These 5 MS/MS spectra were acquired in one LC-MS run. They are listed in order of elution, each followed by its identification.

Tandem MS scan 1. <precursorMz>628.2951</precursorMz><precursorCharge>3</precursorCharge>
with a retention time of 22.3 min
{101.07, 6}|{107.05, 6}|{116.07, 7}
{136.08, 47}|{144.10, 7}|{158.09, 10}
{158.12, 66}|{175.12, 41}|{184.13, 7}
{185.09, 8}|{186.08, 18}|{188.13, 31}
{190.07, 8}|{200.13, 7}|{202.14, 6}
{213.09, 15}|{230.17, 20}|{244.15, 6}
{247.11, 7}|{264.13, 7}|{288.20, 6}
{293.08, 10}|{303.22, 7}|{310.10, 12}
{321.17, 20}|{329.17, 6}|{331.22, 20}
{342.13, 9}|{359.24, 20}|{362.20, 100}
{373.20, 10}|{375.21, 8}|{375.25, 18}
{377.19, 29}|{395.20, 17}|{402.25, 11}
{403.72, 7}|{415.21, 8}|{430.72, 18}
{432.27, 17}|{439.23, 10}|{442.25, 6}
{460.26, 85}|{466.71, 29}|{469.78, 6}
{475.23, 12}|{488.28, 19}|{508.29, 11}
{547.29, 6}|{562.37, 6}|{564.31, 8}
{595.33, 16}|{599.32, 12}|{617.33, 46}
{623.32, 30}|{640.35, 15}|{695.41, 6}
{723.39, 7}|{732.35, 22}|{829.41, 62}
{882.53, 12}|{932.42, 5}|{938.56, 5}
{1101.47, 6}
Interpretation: (+229.16)-GTEYMQDPDEEALR, very high
Theoretical neutral mass: 1881.8617 Da; Precursor mass error: +0.9 ppm; Protein match: LIM domain-binding protein 3 (Ldb3, Q9JKS4); Cleavage: one end was not made by the enzyme
Assignments:
{101.07, 6} (Q immonium)|{107.05, 6} (unknown)|{116.07, 7} (unknown)
{136.08, 47} (Y immonium)|{144.10, 7} (unknown)|{158.09, 10} (y1-NH3)
{158.12, 66} (unknown)|{175.12, 41} (y1)|{184.13, 7} (unknown)
{185.09, 8} (unknown)|{186.08, 18} (unknown)|{188.13, 31} (unknown)
{190.07, 8} (unknown)|{200.13, 7} (unknown)|{202.14, 6} (unknown)
{213.09, 15} (unknown)|{230.17, 20} (cleaved tag)|{244.15, 6} (unknown)
{247.11, 7} (unknown)|{264.13, 7} (unknown)|{288.20, 6} (y2)
{293.08, 10} (unknown)|{303.22, 7} (unknown)|{310.10, 12} (unknown)
{321.17, 20} (unknown)|{329.17, 6} (unknown)|{331.22, 20} (unknown)
{342.13, 9} (internal PDE)|{359.24, 20} (y3)|{362.20, 100} (unknown)
{373.20, 10} (unknown)|{375.21, 8} (unknown)|{375.25, 18} (unknown)
{377.19, 29} (unknown)|{395.20, 17} (unknown)|{402.25, 11} (unknown)
{403.72, 7} (unknown)|{415.21, 8} (y7++)|{430.72, 18} (unknown)
{432.27, 17} (unknown)|{439.23, 10} (unknown)|{442.25, 6} (unknown)
{460.26, 85} (unknown)|{466.71, 29} (unknown)|{469.78, 6} (unknown)
{475.23, 12} (unknown)|{488.28, 19} (y4)|{508.29, 11} (unknown)
{547.29, 6} (unknown)|{562.37, 6} (unknown)|{564.31, 8} (unknown)
{595.33, 16} (unknown)|{599.32, 12} (y5-H2O)|{617.33, 46} (y5)
{623.32, 30} (unknown)|{640.35, 15} (unknown)|{695.41, 6} (unknown)
{723.39, 7} (unknown)|{732.35, 22} (y6)|{829.41, 62} (y7)
{882.53, 12} (unknown)|{932.42, 5} (unknown)|{938.56, 5} (unknown)
{1101.47, 6} (unknown)

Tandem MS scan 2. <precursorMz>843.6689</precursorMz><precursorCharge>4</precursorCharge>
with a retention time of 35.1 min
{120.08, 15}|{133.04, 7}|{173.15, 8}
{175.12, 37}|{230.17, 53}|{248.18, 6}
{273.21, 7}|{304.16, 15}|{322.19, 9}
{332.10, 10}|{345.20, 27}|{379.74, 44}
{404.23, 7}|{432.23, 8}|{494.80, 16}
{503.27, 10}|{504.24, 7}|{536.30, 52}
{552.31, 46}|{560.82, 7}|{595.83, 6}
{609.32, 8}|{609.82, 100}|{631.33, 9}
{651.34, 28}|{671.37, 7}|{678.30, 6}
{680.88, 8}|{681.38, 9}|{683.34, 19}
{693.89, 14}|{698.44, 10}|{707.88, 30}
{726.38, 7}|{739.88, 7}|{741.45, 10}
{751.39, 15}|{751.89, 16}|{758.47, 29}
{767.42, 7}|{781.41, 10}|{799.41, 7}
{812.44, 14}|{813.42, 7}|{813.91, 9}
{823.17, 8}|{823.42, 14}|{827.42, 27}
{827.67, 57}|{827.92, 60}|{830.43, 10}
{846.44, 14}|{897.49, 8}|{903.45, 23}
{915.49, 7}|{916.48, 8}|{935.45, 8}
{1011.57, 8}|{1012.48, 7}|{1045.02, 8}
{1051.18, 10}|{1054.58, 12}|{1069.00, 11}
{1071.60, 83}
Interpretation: (+229.16)-DSAQK(+229.16)DDM(+15.99)IFEDC(+57.02)GNVPSEPK(+229.16)ER picked at isotope +1, very high
Theoretical neutral mass: 3369.6426 Da; Protein match: Sodium/potassium-transporting ATPase subunit beta-1 (Atp1b1, P14094)
Assignments:
{120.08, 15} (F immonium)|{133.04, 7} (C(cam) immonium)|{173.15, 8} (unknown)
{175.12, 37} (y1)|{230.17, 53} (cleaved tag)|{248.18, 6} (unknown)
{273.21, 7} (unknown)|{304.16, 15} (y2)|{322.19, 9} (unknown)
{332.10, 10} (internal C(+57.02)GN)|{345.20, 27} (b1)|{379.74, 44} (y4++)
{404.23, 7} (a2)|{432.23, 8} (b2)|{494.80, 16} (b5++)
{503.27, 10} (b3)|{504.24, 7} (unknown)|{536.30, 52} (y7++)
{552.31, 46} (b6++)|{560.82, 7} (unknown)|{595.83, 6} (unknown)
{609.32, 8} (unknown)|{609.82, 100} (b7++)|{631.33, 9} (b4)
{651.34, 28} (unknown)|{671.37, 7} (y10++)|{678.30, 6} (unknown)
{680.88, 8} (unknown)|{681.38, 9} (unknown)|{683.34, 19} (b8++)
{693.89, 14} (unknown)|{698.44, 10} (unknown)|{707.88, 30} (unknown)
{726.38, 7} (unknown)|{739.88, 7} (b9++)|{741.45, 10} (y4-NH3)
{751.39, 15} (y11++)|{751.89, 16} (y11++ isotope)|{758.47, 29} (y4)
{767.42, 7} (unknown)|{781.41, 10} (unknown)|{799.41, 7} (unknown)
{812.44, 14} (unknown)|{813.42, 7} (b10++)|{813.91, 9} (b10++ isotope)
{823.17, 8} (unknown)|{823.42, 14} (unknown)|{827.42, 27} (prec-CH4SO++++)
{827.67, 57} (prec-CH4SO++++ isotope)|{827.92, 60} (prec-CH4SO++++ 2nd isotope)|{830.43, 10} (unknown)
{846.44, 14} (unknown)|{897.49, 8} (internal PSEPK(+229.16)E)|{903.45, 23} (unknown)
{915.49, 7} (unknown)|{916.48, 8} (unknown)|{935.45, 8} (b12++)
{1011.57, 8} (unknown)|{1012.48, 7} (unknown)|{1045.02, 8} (unknown)
{1051.18, 10} (unknown)|{1054.58, 12} (y7-NH3)|{1069.00, 11} (unknown)
{1071.60, 83} (y7)

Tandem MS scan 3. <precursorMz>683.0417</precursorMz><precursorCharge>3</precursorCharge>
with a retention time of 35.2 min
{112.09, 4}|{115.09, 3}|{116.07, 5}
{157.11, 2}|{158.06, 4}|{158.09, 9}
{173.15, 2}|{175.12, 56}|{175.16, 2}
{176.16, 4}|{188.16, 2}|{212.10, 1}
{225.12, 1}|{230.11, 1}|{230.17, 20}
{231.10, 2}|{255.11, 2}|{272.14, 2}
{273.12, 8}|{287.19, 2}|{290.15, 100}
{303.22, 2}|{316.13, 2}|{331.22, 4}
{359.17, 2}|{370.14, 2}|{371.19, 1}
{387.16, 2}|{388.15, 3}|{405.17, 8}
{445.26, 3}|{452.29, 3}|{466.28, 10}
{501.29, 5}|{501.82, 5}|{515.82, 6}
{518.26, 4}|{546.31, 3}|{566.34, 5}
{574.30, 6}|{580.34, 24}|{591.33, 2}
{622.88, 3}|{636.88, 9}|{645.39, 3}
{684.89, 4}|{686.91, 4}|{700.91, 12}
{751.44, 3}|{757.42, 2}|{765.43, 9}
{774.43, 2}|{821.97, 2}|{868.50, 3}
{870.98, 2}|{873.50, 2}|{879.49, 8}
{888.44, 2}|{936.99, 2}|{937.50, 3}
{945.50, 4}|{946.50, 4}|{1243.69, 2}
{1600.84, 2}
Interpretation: (+229.16)-TNEK(+229.16)VELQELN(+0.98)DR, very high
Theoretical neutral mass: 2046.0999 Da; Precursor mass error: +1.6 ppm
Assignments:
{112.09, 4} (R-NH3 immonium)|{115.09, 3} (unknown)|{116.07, 5} (unknown)
{157.11, 2} (y1-H2O)|{158.06, 4} (unknown)|{158.09, 9} (y1-NH3)
{173.15, 2} (unknown)|{175.12, 56} (y1)|{175.16, 2} (unknown)
{176.16, 4} (unknown)|{188.16, 2} (unknown)|{212.10, 1} (unknown)
{225.12, 1} (unknown)|{230.11, 1} (unknown)|{230.17, 20} (cleaved tag)
{231.10, 2} (unknown)|{255.11, 2} (unknown)|{272.14, 2} (y2-H2O)
{273.12, 8} (y2-NH3)|{287.19, 2} (unknown)|{290.15, 100} (y2)
{303.22, 2} (a1)|{316.13, 2} (unknown)|{331.22, 4} (b1)
{359.17, 2} (unknown)|{370.14, 2} (unknown)|{371.19, 1} (internal ELQ)
{387.16, 2} (y3-H2O)|{388.15, 3} (y3-NH3)|{405.17, 8} (y3)
{445.26, 3} (b2)|{452.29, 3} (unknown)|{466.28, 10} (b4++)
{501.29, 5} (unknown)|{501.82, 5} (unknown)|{515.82, 6} (b5++)
{518.26, 4} (y4)|{546.31, 3} (a3)|{566.34, 5} (unknown)
{574.30, 6} (b3)|{580.34, 24} (b6++)|{591.33, 2} (unknown)
{622.88, 3} (unknown)|{636.88, 9} (b7++)|{645.39, 3} (unknown)
{684.89, 4} (unknown)|{686.91, 4} (unknown)|{700.91, 12} (b8++)
{751.44, 3} (unknown)|{757.42, 2} (unknown)|{765.43, 9} (b9++)
{774.43, 2} (unknown)|{821.97, 2} (b10++)|{868.50, 3} (unknown)
{870.98, 2} (b11-NH3++)|{873.50, 2} (unknown)|{879.49, 8} (b11++)
{888.44, 2} (y7)|{936.99, 2} (unknown)|{937.50, 3} (unknown)
{945.50, 4} (unknown)|{946.50, 4} (unknown)|{1243.69, 2} (unknown)
{1600.84, 2} (unknown)

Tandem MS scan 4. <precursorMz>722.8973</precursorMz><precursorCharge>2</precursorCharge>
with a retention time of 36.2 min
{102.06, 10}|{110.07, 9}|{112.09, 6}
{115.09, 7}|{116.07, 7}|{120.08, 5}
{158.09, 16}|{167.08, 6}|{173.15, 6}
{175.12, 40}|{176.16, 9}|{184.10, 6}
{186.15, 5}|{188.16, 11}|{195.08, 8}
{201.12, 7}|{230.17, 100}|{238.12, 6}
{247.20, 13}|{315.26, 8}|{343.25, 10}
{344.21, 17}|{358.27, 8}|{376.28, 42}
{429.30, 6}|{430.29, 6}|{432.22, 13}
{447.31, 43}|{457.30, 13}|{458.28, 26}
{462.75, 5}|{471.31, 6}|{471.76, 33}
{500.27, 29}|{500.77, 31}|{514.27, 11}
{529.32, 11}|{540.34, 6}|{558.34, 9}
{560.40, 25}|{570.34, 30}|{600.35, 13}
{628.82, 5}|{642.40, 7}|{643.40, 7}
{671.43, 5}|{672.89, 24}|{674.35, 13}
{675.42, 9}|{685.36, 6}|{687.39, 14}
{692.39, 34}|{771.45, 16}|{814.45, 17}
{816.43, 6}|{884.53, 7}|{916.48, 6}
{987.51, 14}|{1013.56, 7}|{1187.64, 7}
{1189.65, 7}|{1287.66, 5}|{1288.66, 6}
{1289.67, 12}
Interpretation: (+229.16)-K(+100.02)ALELEQER, high
Theoretical neutral mass: 1443.7772 Da; Precursor mass error: +2.0 ppm; Protein match: Radixin (Rdx, P26043)
Assignments:
{102.06, 10} (E immonium)|{110.07, 9} (unknown)|{112.09, 6} (R-NH3 immonium)
{115.09, 7} (unknown)|{116.07, 7} (unknown)|{120.08, 5} (unknown)
{158.09, 16} (y1-NH3)|{167.08, 6} (unknown)|{173.15, 6} (unknown)
{175.12, 40} (y1)|{176.16, 9} (unknown)|{184.10, 6} (unknown)
{186.15, 5} (unknown)|{188.16, 11} (unknown)|{195.08, 8} (unknown)
{201.12, 7} (unknown)|{230.17, 100} (cleaved tag)|{238.12, 6} (unknown)
{247.20, 13} (unknown)|{315.26, 8} (unknown)|{343.25, 10} (unknown)
{344.21, 17} (unknown)|{358.27, 8} (unknown)|{376.28, 42} (unknown)
{429.30, 6} (unknown)|{430.29, 6} (a1)|{432.22, 13} (y3)
{447.31, 43} (unknown)|{457.30, 13} (unknown)|{458.28, 26} (b1)
{462.75, 5} (unknown)|{471.31, 6} (unknown)|{471.76, 33} (unknown)
{500.27, 29} (unknown)|{500.77, 31} (unknown)|{514.27, 11} (unknown)
{529.32, 11} (b2)|{540.34, 6} (unknown)|{558.34, 9} (unknown)
{560.40, 25} (unknown)|{570.34, 30} (unknown)|{600.35, 13} (unknown)
{628.82, 5} (unknown)|{642.40, 7} (b3)|{643.40, 7} (unknown)
{671.43, 5} (unknown)|{672.89, 24} (unknown)|{674.35, 13} (y5)
{675.42, 9} (unknown)|{685.36, 6} (unknown)|{687.39, 14} (unknown)
{692.39, 34} (unknown)|{771.45, 16} (b4)|{814.45, 17} (unknown)
{816.43, 6} (unknown)|{884.53, 7} (b5)|{916.48, 6} (y7)
{987.51, 14} (y8)|{1013.56, 7} (b6)|{1187.64, 7} (unknown)
{1189.65, 7} (unknown)|{1287.66, 5} (unknown)|{1288.66, 6} (unknown)
{1289.67, 12} (unknown)

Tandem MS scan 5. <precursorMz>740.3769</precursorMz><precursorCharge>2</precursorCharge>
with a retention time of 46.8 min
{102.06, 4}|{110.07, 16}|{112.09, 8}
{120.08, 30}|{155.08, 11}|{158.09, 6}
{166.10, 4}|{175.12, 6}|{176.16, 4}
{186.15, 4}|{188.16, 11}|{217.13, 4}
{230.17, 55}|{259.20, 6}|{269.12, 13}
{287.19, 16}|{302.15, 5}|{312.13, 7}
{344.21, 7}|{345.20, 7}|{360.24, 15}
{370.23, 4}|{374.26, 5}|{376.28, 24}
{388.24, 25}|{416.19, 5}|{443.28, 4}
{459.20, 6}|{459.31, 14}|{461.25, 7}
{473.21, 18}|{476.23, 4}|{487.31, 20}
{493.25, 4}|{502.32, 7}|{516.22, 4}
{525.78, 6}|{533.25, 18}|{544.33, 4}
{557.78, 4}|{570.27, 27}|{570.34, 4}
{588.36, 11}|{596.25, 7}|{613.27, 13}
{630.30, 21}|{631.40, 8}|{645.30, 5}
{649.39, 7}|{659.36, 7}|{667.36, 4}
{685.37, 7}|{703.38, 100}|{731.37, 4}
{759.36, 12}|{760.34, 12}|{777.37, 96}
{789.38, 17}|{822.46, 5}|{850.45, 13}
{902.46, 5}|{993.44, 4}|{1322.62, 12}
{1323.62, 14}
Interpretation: (+229.16)-GTVTDFPGFD(-18.01)GR, high
Theoretical neutral mass: 1478.7357 Da; Precursor mass error: +2.4 ppm; Protein match: Annexin A5 (Anxa5, P48036)
Assignments:
{102.06, 4} (unknown)|{110.07, 16} (unknown)|{112.09, 8} (R-NH3 immonium)
{120.08, 30} (F immonium)|{155.08, 11} (internal PG)|{158.09, 6} (y1-NH3)
{166.10, 4} (unknown)|{175.12, 6} (y1)|{176.16, 4} (unknown)
{186.15, 4} (unknown)|{188.16, 11} (unknown)|{217.13, 4} (unknown)
{230.17, 55} (cleaved tag)|{259.20, 6} (a1)|{269.12, 13} (unknown)
{287.19, 16} (b1)|{302.15, 5} (internal FPG)|{312.13, 7} (y3-NH3)
{344.21, 7} (unknown)|{345.20, 7} (unknown)|{360.24, 15} (a2)
{370.23, 4} (b2-H2O)|{374.26, 5} (unknown)|{376.28, 24} (unknown)
{388.24, 25} (b2)|{416.19, 5} (unknown)|{443.28, 4} (unknown)
{459.20, 6} (y4-NH3)|{459.31, 14} (a3)|{461.25, 7} (unknown)
{473.21, 18} (unknown)|{476.23, 4} (y4)|{487.31, 20} (b3)
{493.25, 4} (unknown)|{502.32, 7} (unknown)|{516.22, 4} (y5-NH3)
{525.78, 6} (unknown)|{533.25, 18} (y5)|{544.33, 4} (unknown)
{557.78, 4} (unknown)|{570.27, 27} (unknown)|{570.34, 4} (unknown)
{588.36, 11} (b4)|{596.25, 7} (unknown)|{613.27, 13} (y6-NH3)
{630.30, 21} (y6)|{631.40, 8} (unknown)|{645.30, 5} (unknown)
{649.39, 7} (unknown)|{659.36, 7} (unknown)|{667.36, 4} (unknown)
{685.37, 7} (b5-H2O)|{703.38, 100} (b5)|{731.37, 4} (prec-H2O++)
{759.36, 12} (y7-H2O)|{760.34, 12} (y7-NH3)|{777.37, 96} (y7)
{789.38, 17} (unknown)|{822.46, 5} (a6)|{850.45, 13} (b6)
{902.46, 5} (unknown)|{993.44, 4} (y9)|{1322.62, 12} (unknown)
{1323.62, 14} (unknown)

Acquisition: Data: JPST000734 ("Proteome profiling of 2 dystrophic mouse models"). The specimen is from Mus musculus. Recorded for this sample: strain: C57BL/6 background; material: tibialis anterior muscle; health: mixed: healthy and Duchenne muscular dystrophy models; multiplexed genotypes: wild type, mdx, mdx52 (3 mice each); fraction: IEF fraction 25. Digestion was done with trypsin. These are HCD spectra acquired on Q Exactive.